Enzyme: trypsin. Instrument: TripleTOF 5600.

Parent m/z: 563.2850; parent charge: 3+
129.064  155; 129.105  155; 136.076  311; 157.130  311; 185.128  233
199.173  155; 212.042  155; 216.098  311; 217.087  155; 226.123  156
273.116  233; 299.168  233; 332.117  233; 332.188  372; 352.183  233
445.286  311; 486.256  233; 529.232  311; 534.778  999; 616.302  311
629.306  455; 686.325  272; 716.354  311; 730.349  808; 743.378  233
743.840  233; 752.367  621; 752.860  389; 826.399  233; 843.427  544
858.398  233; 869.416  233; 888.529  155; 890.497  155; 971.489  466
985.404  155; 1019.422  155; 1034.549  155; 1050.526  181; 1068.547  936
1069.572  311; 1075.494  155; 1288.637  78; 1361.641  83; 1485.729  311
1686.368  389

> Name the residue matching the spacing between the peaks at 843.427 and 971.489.
They sit 128.062 apart, and that matches glutamine (Q) (residue mass 128.059).

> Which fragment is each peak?
y5 629.31
y6 +T 730.35
y7 +I 843.43
y8 +Q 971.49
y8^2+ 486.26
y9 +P 1068.55
y9^2+ 534.78
y10^2+ +Y 616.30
y11 +G 1288.64
y13^2+ +NT 752.37
b2 +AL 185.13
b3 +N 299.17
y7-17 826.40
y9-18 1050.53
y12-18^2+ 686.33
y13-18 1485.73
y13-17^2+ 743.84
int NT 216.10
Y immonium 136.08

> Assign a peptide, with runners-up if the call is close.
ALNTGYPQITSEHTR (prob. 99%)

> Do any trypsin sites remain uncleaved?
No site was missed.

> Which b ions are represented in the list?
b2 and b3.